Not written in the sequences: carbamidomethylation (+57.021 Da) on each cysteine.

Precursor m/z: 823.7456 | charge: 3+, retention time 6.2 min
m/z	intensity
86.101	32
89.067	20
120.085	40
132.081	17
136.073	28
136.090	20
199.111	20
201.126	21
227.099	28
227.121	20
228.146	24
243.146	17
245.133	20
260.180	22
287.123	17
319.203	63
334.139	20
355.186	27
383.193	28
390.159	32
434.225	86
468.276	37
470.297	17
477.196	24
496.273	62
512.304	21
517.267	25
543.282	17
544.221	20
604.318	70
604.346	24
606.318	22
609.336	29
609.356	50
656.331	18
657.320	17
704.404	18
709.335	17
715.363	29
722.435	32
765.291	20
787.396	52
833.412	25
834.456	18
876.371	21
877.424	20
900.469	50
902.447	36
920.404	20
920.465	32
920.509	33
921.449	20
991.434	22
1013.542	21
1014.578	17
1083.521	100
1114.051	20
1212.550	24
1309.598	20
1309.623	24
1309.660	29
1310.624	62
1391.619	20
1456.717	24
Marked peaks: 319.203: y3+, 434.225: y4+, 604.318: y6+, 920.465: y9+, 1083.521: y10+, 1309.623: y12+, 1456.717: y13+, 787.396: b8+, 900.469: b9+, 201.126: y2-NH3+, 715.363: y7-NH3+, 902.447: y9-H2O+, 833.412: y15-NH3++, 383.193: internal PGVE, 477.196: internal PEYS, 496.273: internal PGVEL, 609.356: internal PGVELI, 136.073: imm Y
Rank 1: AGYPGVELIIFPEYSTQGLN(+0.98)TAK
Reliability: highly likely, 90%
Modifications: deamidation on N20; Elemental formula: C114H173N25O36; Calculated mass: 2468.2475 Da; Mass error: -13.2 ppm; Explained intensity: 43%; Bond coverage: 9 of 22; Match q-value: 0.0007; Protein: Formamidase (amiF, O25836); Residues: 48-70; Protein's organism: Helicobacter pylori; Measured neutral mass: 2468.215 Da

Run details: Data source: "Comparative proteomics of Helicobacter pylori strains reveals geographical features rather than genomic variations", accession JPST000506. Sample details: organism: Helicobacter pylori. The digest was prepared with trypsin.